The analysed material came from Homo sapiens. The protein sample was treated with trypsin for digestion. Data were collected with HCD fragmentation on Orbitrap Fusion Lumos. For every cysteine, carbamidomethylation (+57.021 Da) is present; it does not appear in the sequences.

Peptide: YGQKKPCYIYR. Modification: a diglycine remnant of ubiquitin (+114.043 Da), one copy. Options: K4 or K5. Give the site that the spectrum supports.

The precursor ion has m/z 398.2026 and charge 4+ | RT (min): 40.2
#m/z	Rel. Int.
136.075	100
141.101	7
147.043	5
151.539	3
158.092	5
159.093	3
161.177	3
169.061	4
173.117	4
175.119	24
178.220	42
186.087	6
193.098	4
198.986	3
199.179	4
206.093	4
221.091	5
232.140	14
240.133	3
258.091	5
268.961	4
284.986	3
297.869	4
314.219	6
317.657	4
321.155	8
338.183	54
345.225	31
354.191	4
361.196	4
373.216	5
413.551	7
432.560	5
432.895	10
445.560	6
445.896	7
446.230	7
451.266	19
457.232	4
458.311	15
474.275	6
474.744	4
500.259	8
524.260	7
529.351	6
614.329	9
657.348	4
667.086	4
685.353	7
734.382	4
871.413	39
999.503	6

site: K4 | peptide: YGQK(gg)KPCYIYR. Compatible with y7(2+) at 500.259 and y7 at 999.503: K4. Not compatible: K5.

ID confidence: 0.95
Annotated peaks: 136.075: Y immonium | 338.183: y2 | 871.413: y6 | 175.119: y1 | 451.266: y3 | 614.329: y4 | 321.155: a3 | 500.259: y7(2+) | 685.353: y9(2+) | 999.503: y7 | 186.087: internal GQ | 258.091: internal PC | 221.091: b2 | 158.092: y1-17 | 193.098: a2 | 457.232: y9(3+)